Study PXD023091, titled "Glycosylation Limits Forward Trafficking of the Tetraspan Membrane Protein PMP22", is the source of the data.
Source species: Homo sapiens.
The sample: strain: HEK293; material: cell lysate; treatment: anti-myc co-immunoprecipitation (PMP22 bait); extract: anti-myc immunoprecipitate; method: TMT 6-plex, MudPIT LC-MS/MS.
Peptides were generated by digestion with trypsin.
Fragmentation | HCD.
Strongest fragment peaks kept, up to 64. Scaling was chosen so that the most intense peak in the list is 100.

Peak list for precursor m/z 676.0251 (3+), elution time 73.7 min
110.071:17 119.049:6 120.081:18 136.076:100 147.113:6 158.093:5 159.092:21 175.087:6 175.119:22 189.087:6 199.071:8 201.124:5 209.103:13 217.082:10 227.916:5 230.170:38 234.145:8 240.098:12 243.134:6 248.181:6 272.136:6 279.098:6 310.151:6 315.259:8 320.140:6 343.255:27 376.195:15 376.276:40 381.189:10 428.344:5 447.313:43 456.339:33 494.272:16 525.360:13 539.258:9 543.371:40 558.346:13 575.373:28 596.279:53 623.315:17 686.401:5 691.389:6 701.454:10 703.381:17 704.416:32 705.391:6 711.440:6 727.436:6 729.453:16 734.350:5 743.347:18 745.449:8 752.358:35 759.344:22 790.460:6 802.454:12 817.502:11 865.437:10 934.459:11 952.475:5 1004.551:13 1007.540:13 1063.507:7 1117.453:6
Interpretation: HATALEELSEQLEQAK[TMT6plex] (99%)
Monoisotopic mass: 2025.0581 Da
Intensity explained: 36%
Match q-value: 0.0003
Protein match: Myosin-10 (MYH10, P35580)
Position in protein: 1201-1216
Taxon: Homo sapiens
Identified fragments: Imm-H (110.071); b2 (209.103); cleaved tag (230.170); b3 (310.151); y1 (376.276); b4 (381.189); y2 (447.313); b5 (494.272); y3-NH3 (558.346); y3 (575.373); b6 (623.315); y4-H2O (686.401); y4 (704.416); b7-H2O (734.350); b7 (752.358); y5 (817.502); b8 (865.437); b9-H2O (934.459); b9 (952.475); b10-H2O (1063.507)